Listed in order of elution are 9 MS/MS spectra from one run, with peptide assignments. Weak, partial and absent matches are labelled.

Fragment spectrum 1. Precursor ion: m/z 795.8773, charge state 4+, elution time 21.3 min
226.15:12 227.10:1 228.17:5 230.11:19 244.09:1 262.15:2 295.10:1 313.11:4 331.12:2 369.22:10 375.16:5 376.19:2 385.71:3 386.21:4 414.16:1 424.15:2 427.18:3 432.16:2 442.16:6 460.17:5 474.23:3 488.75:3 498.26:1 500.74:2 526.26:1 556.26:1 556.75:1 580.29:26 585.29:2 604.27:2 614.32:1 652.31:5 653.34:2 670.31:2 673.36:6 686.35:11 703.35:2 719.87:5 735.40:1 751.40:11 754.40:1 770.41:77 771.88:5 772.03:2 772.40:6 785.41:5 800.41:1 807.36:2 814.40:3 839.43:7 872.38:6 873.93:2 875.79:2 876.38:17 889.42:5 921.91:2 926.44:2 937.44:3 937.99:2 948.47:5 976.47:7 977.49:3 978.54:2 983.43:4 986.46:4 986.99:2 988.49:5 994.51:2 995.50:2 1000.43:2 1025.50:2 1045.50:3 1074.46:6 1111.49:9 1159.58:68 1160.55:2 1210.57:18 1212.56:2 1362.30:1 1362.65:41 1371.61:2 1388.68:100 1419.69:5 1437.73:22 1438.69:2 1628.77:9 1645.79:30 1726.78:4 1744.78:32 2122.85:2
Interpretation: no reliable match

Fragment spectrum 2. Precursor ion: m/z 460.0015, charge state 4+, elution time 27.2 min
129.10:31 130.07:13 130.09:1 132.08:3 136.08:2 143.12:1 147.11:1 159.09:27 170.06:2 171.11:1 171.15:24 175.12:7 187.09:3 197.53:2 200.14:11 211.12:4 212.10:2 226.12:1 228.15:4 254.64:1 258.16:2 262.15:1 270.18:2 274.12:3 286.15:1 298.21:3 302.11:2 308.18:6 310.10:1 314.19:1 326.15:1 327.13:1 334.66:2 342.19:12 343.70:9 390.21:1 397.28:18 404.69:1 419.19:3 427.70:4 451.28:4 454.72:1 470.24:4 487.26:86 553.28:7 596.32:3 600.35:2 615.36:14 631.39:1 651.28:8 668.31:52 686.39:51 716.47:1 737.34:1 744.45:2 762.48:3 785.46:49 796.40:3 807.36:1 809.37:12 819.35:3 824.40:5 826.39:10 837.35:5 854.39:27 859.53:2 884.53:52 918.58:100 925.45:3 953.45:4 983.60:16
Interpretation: unidentified

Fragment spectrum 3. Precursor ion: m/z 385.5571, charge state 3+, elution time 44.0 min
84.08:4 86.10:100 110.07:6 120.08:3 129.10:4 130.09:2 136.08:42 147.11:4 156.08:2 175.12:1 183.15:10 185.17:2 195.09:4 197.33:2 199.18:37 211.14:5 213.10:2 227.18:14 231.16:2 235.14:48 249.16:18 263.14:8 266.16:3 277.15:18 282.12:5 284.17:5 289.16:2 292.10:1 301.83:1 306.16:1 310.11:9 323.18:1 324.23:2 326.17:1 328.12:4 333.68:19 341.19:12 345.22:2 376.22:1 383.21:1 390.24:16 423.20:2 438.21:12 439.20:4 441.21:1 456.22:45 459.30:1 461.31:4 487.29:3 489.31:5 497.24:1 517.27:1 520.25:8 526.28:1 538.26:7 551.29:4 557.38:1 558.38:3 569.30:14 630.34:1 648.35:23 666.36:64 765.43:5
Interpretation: no reliable match

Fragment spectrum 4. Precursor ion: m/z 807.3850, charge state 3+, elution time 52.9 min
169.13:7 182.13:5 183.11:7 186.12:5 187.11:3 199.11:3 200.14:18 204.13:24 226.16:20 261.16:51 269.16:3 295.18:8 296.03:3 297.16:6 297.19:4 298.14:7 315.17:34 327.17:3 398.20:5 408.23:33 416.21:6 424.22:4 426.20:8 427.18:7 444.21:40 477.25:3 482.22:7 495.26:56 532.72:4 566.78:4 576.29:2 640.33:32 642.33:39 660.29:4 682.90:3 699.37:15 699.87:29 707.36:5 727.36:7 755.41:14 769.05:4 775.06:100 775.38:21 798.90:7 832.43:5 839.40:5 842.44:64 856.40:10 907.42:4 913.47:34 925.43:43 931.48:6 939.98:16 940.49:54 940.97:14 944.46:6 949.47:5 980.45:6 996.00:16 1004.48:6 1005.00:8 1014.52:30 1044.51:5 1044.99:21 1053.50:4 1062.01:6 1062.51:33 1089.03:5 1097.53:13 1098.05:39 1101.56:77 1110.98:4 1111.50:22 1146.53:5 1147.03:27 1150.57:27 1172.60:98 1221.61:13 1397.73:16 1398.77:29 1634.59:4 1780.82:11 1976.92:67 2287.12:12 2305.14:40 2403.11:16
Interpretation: none found

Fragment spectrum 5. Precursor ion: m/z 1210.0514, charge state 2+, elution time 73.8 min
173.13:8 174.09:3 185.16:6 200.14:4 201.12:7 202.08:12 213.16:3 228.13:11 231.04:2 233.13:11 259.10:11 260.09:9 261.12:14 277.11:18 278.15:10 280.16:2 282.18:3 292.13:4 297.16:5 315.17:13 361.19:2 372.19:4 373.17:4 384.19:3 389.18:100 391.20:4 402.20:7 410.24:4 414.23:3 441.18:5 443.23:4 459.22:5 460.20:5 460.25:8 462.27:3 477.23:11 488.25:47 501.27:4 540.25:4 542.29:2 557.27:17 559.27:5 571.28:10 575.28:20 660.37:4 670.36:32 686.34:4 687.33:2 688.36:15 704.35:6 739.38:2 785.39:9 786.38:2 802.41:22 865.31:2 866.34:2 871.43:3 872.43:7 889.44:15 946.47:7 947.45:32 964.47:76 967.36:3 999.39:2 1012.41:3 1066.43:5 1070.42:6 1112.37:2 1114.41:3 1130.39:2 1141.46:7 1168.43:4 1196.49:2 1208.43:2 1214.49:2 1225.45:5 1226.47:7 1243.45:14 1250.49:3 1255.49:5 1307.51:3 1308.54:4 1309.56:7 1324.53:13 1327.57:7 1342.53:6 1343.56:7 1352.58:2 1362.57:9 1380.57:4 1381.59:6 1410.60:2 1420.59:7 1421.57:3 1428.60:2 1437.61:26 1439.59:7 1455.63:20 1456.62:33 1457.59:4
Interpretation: none found

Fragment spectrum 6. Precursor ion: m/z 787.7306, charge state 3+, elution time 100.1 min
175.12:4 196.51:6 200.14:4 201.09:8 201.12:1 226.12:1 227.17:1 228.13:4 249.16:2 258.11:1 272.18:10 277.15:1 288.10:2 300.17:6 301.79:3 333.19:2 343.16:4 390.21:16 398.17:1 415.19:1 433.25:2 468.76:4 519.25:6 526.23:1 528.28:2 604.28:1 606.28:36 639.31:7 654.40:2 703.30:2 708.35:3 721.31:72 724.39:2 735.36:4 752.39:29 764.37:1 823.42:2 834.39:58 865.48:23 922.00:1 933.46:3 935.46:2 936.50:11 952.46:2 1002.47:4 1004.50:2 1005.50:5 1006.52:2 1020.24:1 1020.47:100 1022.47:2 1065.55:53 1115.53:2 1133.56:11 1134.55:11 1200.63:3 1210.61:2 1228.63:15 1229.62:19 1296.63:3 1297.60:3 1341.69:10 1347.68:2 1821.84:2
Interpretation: no peptide assigned

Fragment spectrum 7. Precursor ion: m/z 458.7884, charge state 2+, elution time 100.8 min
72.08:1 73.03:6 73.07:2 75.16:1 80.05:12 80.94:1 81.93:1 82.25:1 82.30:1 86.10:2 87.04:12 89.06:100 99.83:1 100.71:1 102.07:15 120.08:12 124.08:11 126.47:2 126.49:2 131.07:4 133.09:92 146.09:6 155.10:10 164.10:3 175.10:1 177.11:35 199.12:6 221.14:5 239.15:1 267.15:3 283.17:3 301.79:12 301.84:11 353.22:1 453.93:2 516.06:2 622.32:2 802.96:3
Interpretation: unknown

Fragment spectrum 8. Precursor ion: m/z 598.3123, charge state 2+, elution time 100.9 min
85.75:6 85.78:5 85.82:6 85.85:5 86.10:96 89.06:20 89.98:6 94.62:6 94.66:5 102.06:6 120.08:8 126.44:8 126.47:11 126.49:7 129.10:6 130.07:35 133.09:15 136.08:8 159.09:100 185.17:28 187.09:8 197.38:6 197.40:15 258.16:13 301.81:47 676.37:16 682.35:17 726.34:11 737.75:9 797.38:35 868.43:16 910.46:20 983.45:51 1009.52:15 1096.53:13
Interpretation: no confident match

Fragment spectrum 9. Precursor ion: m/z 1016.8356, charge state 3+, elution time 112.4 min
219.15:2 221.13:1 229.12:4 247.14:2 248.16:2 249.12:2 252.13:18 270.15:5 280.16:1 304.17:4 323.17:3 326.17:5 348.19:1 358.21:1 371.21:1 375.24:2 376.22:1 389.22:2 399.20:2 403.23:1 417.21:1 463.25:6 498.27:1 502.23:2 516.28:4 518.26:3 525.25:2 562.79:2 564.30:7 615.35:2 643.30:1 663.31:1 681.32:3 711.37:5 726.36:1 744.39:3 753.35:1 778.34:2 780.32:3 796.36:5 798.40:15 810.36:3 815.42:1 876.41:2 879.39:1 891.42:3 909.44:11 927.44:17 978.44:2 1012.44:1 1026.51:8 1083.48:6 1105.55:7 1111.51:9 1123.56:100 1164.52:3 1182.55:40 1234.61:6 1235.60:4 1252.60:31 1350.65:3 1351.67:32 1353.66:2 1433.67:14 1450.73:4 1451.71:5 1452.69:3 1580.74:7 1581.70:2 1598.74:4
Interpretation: no confident match

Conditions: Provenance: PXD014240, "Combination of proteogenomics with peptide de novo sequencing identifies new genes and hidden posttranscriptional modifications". The sample was taken from Sordaria macrospora. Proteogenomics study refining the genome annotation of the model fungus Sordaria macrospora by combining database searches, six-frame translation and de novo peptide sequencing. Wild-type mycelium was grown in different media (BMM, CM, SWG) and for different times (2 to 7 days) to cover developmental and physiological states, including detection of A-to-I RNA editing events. Conditions of this sample: strain: R19027 (wild type); genotype: wild type; genome: PRJNA391581; material: mycelium; time: 7 days; medium: BMM liquid medium; method: trypsin digestion, pH 8. Proteins were cut into peptides with trypsin.